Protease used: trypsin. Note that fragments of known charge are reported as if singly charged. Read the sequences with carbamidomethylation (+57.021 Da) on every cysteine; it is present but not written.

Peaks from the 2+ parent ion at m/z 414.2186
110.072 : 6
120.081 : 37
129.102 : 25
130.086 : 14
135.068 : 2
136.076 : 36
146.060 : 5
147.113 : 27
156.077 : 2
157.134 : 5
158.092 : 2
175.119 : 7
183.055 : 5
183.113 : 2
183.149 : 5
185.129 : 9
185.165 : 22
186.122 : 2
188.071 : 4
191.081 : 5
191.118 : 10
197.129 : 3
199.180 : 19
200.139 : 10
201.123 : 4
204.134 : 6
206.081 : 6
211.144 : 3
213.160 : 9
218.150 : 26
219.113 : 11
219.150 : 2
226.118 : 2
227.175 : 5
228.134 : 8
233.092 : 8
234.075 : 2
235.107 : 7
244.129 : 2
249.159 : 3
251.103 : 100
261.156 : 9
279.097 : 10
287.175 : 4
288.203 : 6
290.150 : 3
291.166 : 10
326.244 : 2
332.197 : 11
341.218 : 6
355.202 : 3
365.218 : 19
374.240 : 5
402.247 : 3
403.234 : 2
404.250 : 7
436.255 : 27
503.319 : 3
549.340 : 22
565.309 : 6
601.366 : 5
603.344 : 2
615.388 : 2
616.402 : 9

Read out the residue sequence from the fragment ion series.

Precursor record: m/z 414.2186 | charge 2+ | neutral mass 826.423 Da.

Stepping through the y ions from the C-terminus, beginning from water plus a proton (19.018):
y1 147.113: +128.095 = K
y2 218.150: +71.037 = A
y3 365.218: +147.068 = F
y4 436.255: +71.037 = A
y5 549.340: +113.085 = L/I
The whole peptide (MH+) lies 278.09 above the last y ion, matching maybe D + Y, or F + M, or M + M(+15.99); order not shown

Combined: <gap 278.09>LAFAK. These steps give only the mass of each gap. Any L could be I.

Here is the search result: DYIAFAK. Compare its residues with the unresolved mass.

DY accounts for the 278.09 gap (calc. 278.090).
Total: 826.423 Da calculated, 826.423 Da from the precursor.

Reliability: probable, 95%
Interpreted peaks: 147.113 (y1), 218.150 (y2), 365.218 (y3), 436.255 (y4), 549.340 (y5), 279.097 (b2), 129.102 (y1-H2O), 130.086 (y1-NH3), 200.139 (y2-H2O), 201.123 (y2-NH3), 251.103 (a2), 157.134 (internal IA-CO), 185.129 (internal IA), 191.118 (internal AF-CO), 219.113 (internal AF), 290.150 (internal AFA), 332.197 (internal IAF), 403.234 (internal IAFA), 120.081 (imm. F), 136.076 (imm. Y)